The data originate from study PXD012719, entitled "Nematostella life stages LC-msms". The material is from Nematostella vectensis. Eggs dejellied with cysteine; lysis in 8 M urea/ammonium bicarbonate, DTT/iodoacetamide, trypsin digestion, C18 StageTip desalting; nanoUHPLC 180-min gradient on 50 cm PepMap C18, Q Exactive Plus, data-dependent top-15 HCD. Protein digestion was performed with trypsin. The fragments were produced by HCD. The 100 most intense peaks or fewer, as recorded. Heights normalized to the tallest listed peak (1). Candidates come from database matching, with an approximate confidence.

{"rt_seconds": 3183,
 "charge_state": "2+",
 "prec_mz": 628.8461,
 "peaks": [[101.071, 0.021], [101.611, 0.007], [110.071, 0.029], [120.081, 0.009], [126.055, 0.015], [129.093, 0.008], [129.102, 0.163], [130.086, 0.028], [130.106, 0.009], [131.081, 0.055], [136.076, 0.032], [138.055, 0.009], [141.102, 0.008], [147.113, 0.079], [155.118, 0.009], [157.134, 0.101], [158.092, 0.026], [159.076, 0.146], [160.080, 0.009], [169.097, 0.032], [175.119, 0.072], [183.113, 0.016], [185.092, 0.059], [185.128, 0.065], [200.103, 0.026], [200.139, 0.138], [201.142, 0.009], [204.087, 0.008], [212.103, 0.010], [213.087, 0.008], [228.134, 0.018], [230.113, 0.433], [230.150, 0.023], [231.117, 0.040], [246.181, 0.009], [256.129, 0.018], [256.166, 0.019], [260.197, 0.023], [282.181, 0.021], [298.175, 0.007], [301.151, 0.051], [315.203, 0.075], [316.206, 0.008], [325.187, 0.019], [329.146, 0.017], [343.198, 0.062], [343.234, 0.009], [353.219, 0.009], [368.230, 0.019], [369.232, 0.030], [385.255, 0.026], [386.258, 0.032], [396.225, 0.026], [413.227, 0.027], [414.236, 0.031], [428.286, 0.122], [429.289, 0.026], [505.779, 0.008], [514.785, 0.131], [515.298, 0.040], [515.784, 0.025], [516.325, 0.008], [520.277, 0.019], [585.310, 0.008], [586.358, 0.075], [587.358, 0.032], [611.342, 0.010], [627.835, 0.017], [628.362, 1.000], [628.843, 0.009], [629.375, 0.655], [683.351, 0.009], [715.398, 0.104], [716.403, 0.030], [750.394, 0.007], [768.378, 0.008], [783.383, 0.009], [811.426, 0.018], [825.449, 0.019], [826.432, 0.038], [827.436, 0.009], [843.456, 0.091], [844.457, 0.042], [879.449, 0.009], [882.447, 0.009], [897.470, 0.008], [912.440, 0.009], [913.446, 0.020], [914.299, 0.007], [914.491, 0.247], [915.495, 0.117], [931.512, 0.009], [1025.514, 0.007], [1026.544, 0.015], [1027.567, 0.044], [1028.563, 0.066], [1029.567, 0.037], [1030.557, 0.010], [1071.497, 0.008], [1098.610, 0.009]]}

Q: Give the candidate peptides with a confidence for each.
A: SAAIAQEASPAIK
Certainty: almost certain

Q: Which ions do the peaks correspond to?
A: 101.07 is Imm-Q | 129.10 is y1-H2O | 130.09 is y1-NH3 | 130.11 is y1-H2O isotope | 131.08 is a2 | 141.10 is internal-PA-CO | 147.11 is y1 | 157.13 is internal-AI-CO | 159.08 is b2 | 160.08 is b2 isotope | 169.10 is internal-PA | 185.09 is internal-SP | 185.13 is internal-AI | 200.10 is internal-AQ | 212.10 is b3-H2O | 230.11 is b3 | 231.12 is b3 isotope | 256.13 is internal-ASP | 256.17 is internal-AAI | 260.20 is y2 | 282.18 is internal-PAI | 315.20 is a4 | 316.21 is a4 isotope | 325.19 is b4-H2O | 329.15 is internal-AQE | 343.20 is b4 | 396.23 is b5-H2O | 413.23 is y8-H2O++ | 414.24 is b5 | 428.29 is y4 | 429.29 is y4 isotope | 505.78 is y10-NH3++ | 586.36 is y6 | 587.36 is y6 isotope | 628.84 is p++ | 715.40 is y7 | 716.40 is y7 isotope | 825.45 is y8-H2O | 826.43 is y8-NH3 | 827.44 is y8-NH3 isotope | 843.46 is y8 | 844.46 is y8 isotope | 897.47 is y9-NH3 | 914.49 is y9 | 915.50 is y9 isotope | 1098.61 is y11

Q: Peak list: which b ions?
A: b2, b3, b4 and b5.

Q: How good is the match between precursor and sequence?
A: Since the calculated m/z is 628.8459, the error works out to +0.3 ppm.

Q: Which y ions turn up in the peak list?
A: y1, y2, y4, y6, y7, y8, y9 and y11.